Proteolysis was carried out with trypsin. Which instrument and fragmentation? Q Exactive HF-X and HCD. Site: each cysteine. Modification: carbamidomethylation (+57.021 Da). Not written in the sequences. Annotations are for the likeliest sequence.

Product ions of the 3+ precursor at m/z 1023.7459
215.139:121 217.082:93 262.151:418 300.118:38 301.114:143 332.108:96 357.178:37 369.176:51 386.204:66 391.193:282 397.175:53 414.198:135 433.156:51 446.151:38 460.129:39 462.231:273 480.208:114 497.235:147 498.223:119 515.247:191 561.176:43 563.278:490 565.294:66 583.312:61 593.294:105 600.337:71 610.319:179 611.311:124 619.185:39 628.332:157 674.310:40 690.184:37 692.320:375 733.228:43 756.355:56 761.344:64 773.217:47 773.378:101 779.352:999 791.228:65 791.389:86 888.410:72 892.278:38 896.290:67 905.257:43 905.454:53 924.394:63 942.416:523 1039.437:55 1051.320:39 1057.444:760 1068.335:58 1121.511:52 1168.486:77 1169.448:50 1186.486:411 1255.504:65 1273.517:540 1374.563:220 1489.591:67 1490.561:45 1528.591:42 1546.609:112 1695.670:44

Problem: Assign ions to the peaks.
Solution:
b2	215.14
int. TD	217.08
y2	262.15
int. GNE	301.11
int. TDD	332.11
int. NEI	357.18
b4-NH3	369.18
b4	386.20
y3	391.19
int. IGNE	414.20
int. DTSE	433.16
int. NTDD	446.15
y4	462.23
b5-H2O	497.24
b5-NH3	498.22
b5	515.25
y5	563.28
a6	600.34
b6-H2O	610.32
b6	628.33
y6-H2O	674.31
y6	692.32
y7-H2O	761.34
b7-H2O	773.38
y7	779.35
b7	791.39
b8-NH3	888.41
y8	942.42
y9-H2O	1039.44
y9	1057.44
b10	1121.51
y10	1186.49
y11-H2O	1255.50
y11	1273.52
y12	1374.56
y13	1489.59
y14-H2O	1528.59
y14	1546.61
b16	1695.67

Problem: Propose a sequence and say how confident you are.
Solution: TIGNEIYNTDDDGDGDTSEDYSETAESR, near certain, 99%